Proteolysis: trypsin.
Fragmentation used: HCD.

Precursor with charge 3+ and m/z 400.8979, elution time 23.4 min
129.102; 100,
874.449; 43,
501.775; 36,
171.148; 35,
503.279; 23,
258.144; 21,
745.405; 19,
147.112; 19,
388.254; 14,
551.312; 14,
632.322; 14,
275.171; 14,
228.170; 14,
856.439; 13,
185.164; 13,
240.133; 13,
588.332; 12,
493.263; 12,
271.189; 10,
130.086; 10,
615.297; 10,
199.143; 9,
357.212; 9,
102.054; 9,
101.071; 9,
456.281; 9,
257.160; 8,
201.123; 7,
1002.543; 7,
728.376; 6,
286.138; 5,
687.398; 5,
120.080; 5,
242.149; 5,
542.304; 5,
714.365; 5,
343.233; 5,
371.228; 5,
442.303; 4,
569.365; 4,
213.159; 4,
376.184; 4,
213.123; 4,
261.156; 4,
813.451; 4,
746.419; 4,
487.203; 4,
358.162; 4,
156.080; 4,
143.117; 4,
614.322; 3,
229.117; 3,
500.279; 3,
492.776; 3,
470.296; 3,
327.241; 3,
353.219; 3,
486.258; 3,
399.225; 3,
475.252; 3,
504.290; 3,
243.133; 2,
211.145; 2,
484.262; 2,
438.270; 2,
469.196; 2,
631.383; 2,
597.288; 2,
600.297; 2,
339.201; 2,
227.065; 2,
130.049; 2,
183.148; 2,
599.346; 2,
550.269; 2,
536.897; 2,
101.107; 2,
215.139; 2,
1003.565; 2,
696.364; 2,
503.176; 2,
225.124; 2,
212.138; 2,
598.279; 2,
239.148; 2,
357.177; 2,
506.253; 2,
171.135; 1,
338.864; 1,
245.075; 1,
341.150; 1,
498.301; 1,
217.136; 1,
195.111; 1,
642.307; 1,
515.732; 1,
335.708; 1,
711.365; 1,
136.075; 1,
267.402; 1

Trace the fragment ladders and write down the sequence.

Precursor m/z 400.8979, charge 3+, neutral mass 1199.672 Da.

y series from the C-terminal end, starting value H2O + H+ (19.018):
y1 147.112: +128.094 = K
y2 275.171: +128.059 = Q
y3 388.254: +113.083 = L/I
y4 503.279: +115.025 = D
y5 632.322: +129.043 = E
y6 745.405: +113.083 = L/I
y7 874.449: +129.044 = E
y8 1002.543: +128.094 = K
MH+ - last y ion: 198.14 = maybe V + V

b-ion series, N-terminus onward, starting at 1.007 (a proton):
b2 199.143: +198.136 = maybe V + V
b3 327.241: +128.098 = K
b4 456.281: +129.040 = E
b5 569.365: +113.084 = L/I

Reading, N- to C-terminus: [gap 198.136]KELEDLQK (unresolved stretches are given as masses). Leu and Ile weigh the same, so both are written L.

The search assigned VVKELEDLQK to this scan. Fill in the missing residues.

198.136 = VV (calculated 198.137)
Peptide mass: 1199.676 Da (calculated).

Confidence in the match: 99%
Fragment annotation:
  101.07 immonium Q
  101.11 immonium K
  102.05 immonium E
  129.10 y1-H2O
  130.09 y1-NH3
  147.11 y1
  171.15 a2
  199.14 b2
  201.12 internal DL-CO
  215.14 internal EL-CO
  225.12 internal EL-H2O
  227.07 internal ED-H2O
  228.17 internal VK
  229.12 internal DL
  242.15 internal LQ
  243.13 internal EL
  245.08 internal ED
  257.16 y2-H2O
  258.14 y2-NH3
  275.17 y2
  327.24 b3
  339.20 internal VKE-H2O
  357.18 internal DLQ
  357.21 internal VKE
  358.16 internal LED
  371.23 y3-NH3
  388.25 y3
  438.27 b4-H2O
  456.28 b4
  470.30 internal VKEL
  486.26 y4-NH3
  487.20 internal ELED
  493.26 y8-NH3^2
  501.78 y8^2
  503.28 y4
  542.30 y9-H2O^2
  551.31 y9^2
  569.37 b5
  615.30 y5-NH3
  632.32 y5
  728.38 y6-NH3
  745.41 y6
  856.44 y7-H2O
  874.45 y7
  1002.54 y8